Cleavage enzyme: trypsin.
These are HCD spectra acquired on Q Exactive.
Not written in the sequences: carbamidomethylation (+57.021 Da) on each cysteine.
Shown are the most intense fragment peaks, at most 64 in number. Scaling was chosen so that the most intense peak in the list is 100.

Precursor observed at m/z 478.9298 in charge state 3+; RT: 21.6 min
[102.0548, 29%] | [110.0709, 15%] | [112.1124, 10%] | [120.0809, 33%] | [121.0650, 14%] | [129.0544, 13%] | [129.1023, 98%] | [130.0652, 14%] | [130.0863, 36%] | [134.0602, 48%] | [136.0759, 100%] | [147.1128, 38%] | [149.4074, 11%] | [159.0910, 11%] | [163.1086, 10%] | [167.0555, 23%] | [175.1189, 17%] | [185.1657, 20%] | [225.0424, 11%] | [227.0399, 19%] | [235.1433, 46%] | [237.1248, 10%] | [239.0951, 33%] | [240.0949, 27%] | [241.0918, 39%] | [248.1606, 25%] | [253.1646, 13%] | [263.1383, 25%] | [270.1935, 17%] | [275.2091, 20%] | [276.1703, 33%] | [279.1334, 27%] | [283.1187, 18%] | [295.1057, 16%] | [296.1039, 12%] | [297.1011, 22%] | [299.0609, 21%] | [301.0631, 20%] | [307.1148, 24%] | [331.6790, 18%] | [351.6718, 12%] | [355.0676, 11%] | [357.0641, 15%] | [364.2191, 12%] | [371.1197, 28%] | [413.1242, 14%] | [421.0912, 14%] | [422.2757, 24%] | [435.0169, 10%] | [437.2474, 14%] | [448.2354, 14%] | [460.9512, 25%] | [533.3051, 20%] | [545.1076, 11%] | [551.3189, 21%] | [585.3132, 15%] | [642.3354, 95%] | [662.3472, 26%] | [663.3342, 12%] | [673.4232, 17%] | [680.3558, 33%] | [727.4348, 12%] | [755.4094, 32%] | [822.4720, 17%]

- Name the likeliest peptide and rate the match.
    LRWEGLEEFKK (prob. 99%)

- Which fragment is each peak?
  147.1128 -> y1; 275.2091 -> y2; 422.2757 -> y3; 551.3189 -> y4; 680.3558 -> y5; 270.1935 -> b2; 585.3132 -> b4; 642.3354 -> b5; 129.1023 -> y1-H2O; 130.0863 -> y1-NH3; 533.3051 -> y4-H2O; 662.3472 -> y5-H2O; 663.3342 -> y5-NH3; 331.6790 -> y5-H2O^2+; 253.1646 -> b2-NH3; 102.0548 -> imm. E; 120.0809 -> imm. F; 159.0910 -> imm. W